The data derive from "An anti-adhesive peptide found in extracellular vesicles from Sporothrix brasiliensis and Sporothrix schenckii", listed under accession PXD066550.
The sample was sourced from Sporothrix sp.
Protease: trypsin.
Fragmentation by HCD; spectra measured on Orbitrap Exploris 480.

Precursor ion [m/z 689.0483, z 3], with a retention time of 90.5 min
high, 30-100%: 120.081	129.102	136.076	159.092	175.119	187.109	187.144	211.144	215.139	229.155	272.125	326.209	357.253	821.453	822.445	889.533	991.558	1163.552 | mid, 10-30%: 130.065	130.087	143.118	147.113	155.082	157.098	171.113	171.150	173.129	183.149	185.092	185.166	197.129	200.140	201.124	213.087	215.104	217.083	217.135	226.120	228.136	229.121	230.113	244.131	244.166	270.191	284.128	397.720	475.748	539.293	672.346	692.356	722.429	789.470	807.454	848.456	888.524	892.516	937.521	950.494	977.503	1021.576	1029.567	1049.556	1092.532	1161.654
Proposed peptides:
1) IRPDGPWQVQVMSTLPLK	90%
Modified residues: none; Chemical formula: C94H153N25O25S; Precursor mass error: +2.0 ppm; Explained intensity: 20%; Cleavages seen: 8 of 17; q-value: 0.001
Peaks accounted for: 129.102 -> y1-H2O+, 130.087 -> y1-NH3+, 147.113 -> y1+, 159.092 -> imm(W), 175.119 -> b3-H2O++, 270.191 -> b2+, 357.253 -> y3+, 475.748 -> b8++, 539.293 -> b5+, 789.470 -> y7+, 888.524 -> y8+, 950.494 -> b8+, 1049.556 -> b9+